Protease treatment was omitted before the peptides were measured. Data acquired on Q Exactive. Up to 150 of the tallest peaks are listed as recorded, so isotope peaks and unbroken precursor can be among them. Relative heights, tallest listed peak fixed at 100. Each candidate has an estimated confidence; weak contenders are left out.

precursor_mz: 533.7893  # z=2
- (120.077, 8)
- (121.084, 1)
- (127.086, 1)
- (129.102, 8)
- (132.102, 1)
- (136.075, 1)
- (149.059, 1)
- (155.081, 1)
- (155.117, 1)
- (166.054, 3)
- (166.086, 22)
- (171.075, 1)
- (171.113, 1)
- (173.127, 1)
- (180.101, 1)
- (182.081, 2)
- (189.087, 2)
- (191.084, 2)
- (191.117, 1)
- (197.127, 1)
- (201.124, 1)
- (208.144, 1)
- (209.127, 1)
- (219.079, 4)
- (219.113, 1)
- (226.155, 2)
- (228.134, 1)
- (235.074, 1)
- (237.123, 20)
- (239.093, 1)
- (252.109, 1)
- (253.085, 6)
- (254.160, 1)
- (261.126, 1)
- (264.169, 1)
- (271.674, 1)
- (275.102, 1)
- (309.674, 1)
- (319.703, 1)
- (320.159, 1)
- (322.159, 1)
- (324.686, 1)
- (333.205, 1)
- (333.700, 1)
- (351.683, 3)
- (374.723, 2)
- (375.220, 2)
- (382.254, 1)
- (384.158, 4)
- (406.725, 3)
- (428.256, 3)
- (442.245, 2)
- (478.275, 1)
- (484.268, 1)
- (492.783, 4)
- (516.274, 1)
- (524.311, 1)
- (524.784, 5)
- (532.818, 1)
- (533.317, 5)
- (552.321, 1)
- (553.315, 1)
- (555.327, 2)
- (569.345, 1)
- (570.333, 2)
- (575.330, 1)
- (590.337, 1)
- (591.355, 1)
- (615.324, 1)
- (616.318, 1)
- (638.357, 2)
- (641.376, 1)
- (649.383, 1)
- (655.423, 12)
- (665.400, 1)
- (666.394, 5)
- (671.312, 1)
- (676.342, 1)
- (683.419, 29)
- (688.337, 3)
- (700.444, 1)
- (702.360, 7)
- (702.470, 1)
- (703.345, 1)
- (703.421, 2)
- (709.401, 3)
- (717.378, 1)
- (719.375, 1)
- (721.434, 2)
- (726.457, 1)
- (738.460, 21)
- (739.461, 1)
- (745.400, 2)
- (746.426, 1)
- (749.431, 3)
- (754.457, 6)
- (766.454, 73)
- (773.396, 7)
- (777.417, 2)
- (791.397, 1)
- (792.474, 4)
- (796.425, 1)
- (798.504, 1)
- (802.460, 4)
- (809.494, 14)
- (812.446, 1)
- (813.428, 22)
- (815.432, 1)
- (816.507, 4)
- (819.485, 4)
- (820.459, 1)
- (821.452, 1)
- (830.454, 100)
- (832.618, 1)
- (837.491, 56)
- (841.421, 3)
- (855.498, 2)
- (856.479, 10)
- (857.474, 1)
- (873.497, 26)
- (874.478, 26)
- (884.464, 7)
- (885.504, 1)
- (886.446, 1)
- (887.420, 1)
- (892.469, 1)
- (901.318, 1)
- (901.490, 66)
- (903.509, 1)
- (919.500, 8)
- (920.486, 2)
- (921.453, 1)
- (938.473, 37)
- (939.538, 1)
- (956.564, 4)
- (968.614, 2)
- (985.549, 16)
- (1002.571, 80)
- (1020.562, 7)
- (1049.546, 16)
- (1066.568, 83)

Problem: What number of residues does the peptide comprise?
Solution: It contains 9 residues.

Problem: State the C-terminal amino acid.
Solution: Phenylalanine (F)

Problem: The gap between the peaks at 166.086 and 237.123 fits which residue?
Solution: Observed difference: 71.037. Matching residue: alanine (A). Residue mass: 71.037.

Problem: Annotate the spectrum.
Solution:
166.086,y1
208.144,b2-H2O
209.127,b2-NH3
219.113,y2-H2O
226.155,b2
237.123,y2
320.159,y3-CH4SO
333.205,b6-H2O^2
333.700,b6-NH3^2
382.254,b3
384.158,y3
406.725,b7-H2O^2
442.245,b8-H2O^2
524.784,p-H2O^2
552.321,b5-H2O
555.327,int(PRTSL)
570.333,b5
655.423,a6
666.394,b6-NH3
683.419,b6
702.360,int(PRTSLM[+15.9949])
766.454,b7-CH4SO
802.460,a7
812.446,b7-H2O
813.428,b7-NH3
830.454,b7
837.491,b8-CH4SO
841.421,y7
873.497,a8
874.478,y8-CH4SO
884.464,b8-NH3
901.490,b8
921.453,y8-NH3
938.473,y8
1066.568,p

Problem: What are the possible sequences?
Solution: KPRTSLM[+15.9949]AF [0.99]

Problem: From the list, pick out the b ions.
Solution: b2, b3, b5, b6, b7 and b8.

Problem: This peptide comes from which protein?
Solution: Breast carcinoma-amplified sequence 1 (BCAS1, O75363), residues 438 to 446.

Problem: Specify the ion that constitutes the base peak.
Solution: That peak, m/z 830.454, is b7: the first 7 residues (KPRTSLM), charge 1+.

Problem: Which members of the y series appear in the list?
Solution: y1, y2, y3, y7 and y8.